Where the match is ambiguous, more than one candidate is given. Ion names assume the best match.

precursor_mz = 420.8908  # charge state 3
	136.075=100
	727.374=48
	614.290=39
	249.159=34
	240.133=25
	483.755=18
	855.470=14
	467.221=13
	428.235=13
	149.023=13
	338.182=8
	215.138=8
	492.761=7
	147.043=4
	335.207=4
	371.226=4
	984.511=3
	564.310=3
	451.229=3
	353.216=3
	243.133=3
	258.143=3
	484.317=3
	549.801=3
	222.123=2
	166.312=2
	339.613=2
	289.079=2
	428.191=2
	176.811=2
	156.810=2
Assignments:
y2 +RY	338.182
y3 +E	467.221
y4 +F	614.290
y5 +L	727.374
y6 +K	855.470
y6++	428.235
y7 +E	984.511
y7++	492.761
y7-H2O++	483.755
a2	249.159
int(IE-CO)	215.138
int(EK-H2O)	240.133
int(IE)	243.133
int(EK)	258.143
int(IEK-H2O)	353.216
int(IEK)	371.226
imm(Y)	136.075
Top candidate: YIEKLFERY (high)
Modified residues: none; Formula: C61H89N13O16; Calculated mass: 1259.6550 Da; Mass error: -3.5 ppm; Bonds covered: 6 of 8; Observed mass: 1259.651 Da; Residues the ladder does not order: Y1-I2, R8-Y9

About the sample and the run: The proteins had been digested by chymotrypsin. Instrument = Q Exactive; fragmentation = HCD.